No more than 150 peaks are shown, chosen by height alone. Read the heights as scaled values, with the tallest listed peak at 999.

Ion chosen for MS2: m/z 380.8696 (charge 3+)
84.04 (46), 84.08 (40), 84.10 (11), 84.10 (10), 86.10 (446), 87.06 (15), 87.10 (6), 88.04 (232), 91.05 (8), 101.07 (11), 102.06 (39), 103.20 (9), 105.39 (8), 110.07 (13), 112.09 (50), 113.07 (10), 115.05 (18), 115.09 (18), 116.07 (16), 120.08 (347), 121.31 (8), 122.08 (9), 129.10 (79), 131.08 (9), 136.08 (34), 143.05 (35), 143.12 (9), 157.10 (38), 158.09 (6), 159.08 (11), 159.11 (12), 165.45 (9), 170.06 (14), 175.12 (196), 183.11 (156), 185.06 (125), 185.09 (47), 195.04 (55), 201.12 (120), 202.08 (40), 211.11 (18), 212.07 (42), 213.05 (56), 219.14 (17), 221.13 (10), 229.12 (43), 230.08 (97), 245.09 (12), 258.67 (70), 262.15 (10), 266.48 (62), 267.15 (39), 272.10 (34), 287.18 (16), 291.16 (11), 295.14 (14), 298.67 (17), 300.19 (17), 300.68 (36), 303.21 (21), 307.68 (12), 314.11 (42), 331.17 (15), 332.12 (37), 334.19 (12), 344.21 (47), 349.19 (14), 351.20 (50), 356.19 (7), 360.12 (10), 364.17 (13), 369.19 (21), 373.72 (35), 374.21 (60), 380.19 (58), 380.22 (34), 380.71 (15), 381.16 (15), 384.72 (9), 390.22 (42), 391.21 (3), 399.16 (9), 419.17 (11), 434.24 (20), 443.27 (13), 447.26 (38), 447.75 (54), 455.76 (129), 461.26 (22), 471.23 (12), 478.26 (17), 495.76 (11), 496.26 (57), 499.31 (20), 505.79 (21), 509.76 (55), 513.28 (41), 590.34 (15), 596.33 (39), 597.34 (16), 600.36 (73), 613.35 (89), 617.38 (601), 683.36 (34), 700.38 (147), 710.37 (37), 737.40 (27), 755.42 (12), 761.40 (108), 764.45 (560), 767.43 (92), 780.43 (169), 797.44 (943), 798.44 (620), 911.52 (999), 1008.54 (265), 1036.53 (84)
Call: DNFFTGRKR
Conf.: confident
PTMs: none
Elemental formula: C50H77N17O14
Calculated mass: 1139.5836 Da
Precursor error: +3.0 ppm
Bonds covered: 7 of 8
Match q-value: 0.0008
Protein: UDP-glucuronic acid decarboxylase 1 (UXS1, Q8NBZ7)
Taxon: Homo sapiens
Peak annotations:
175.12 → y1
303.21 → y2
258.67 → y4 2+
617.38 → y5
764.45 → y6
911.52 → y7
513.28 → y8 2+
230.08 → b2
158.09 → y1-NH3
499.31 → y4-NH3
600.36 → y5-NH3
300.19 → y5-H2O 2+
300.68 → y5-NH3 2+
373.72 → y6-H2O 2+
374.21 → y6-NH3 2+
447.26 → y7-H2O 2+
447.75 → y7-NH3 2+
1008.54 → y8-NH3
212.07 → b2-H2O
213.05 → b2-NH3
360.12 → b3-NH3
88.04 → a1
202.08 → a2
131.08 → internal TG-CO
159.08 → internal TG
267.15 → internal FF-CO
295.14 → internal FF
443.27 → internal TGRK
84.08 → imm K-NH3
87.06 → imm N
112.09 → imm R-NH3
120.08 → imm F

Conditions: The sample originates from Homo sapiens. Prep note: protease digestion skipped. The experiment used orbitrap as its mass spectrometer.